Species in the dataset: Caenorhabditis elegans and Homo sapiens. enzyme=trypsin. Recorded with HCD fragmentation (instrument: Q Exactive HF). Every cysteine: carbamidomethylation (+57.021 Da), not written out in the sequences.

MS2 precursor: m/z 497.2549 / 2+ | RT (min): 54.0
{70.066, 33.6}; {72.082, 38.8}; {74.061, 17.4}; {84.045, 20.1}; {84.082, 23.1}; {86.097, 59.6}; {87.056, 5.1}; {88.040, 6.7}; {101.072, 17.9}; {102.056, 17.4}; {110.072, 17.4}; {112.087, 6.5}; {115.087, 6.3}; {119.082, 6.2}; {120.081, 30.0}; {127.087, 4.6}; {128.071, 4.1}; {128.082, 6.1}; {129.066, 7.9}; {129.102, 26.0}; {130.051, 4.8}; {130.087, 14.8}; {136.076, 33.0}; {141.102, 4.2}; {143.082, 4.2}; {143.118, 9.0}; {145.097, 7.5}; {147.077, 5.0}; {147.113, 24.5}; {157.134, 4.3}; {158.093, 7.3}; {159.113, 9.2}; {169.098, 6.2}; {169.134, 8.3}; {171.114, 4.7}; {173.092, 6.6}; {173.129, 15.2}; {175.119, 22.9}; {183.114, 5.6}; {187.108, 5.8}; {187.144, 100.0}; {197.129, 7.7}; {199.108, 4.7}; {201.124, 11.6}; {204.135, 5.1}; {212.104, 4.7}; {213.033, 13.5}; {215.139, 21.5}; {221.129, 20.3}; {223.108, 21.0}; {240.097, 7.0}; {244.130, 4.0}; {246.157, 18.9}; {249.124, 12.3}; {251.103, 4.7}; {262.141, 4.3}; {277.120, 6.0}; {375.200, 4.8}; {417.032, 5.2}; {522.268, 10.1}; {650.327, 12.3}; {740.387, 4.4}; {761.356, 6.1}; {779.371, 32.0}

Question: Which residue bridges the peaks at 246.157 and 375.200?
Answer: The observed gap, 129.043, agrees with the residue mass of glutamate (E), 129.043.

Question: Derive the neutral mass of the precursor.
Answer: Subtract 1.00728 from the m/z and multiply the result by 2: 992.495 Da.

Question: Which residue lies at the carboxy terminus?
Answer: That is arginine (R).

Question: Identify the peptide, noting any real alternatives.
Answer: TLEQFEAR
Chance of being right: 99%

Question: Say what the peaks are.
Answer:
- a2, 187.14
- Imm-L/I, 86.10
- y6, 779.37
- Imm-F, 120.08
- y1, 175.12
- b2, 215.14
- Imm-E-H2O, 84.05
- y2, 246.16
- Imm-Q, 101.07
- Imm-E, 102.06
- a1, 74.06
- y5, 650.33
- y4, 522.27
- b2-H2O, 197.13
- y1-NH3, 158.09
- Imm-R-NH3, 112.09
- y6-H2O, 761.36
- y3, 375.20

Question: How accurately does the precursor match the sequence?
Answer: The error is +2.6 ppm relative to the theoretical m/z of 497.2536.

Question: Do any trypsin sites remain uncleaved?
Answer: Missed sites: 0.

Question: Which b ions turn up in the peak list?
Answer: b2.

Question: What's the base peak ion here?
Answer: At m/z 187.144: a2, corresponding to the first 2 residues (TL), charge 1+, minus CO.